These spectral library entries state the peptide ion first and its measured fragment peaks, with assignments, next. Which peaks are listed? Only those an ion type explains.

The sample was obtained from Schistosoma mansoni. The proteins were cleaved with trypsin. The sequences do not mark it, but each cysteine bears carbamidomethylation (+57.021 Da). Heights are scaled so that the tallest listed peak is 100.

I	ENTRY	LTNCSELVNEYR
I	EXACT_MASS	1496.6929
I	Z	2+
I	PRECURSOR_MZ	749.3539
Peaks
136.0754|83 immonium Y
158.0920|22 y1-NH3+
175.1186|100 y1+
187.1438|27 a2+
197.1279|23 b2-H2O+
215.1392|21 b2+
320.1713|18 y2-H2O+
338.1817|54 y2+
581.2670|41 y4+
680.3342|43 y5+
793.4193|75 y6+
922.4615|53 y7+
1009.4955|59 y8+
1169.5154|37 y9+
1283.5719|16 y10+
Est. probability: 99%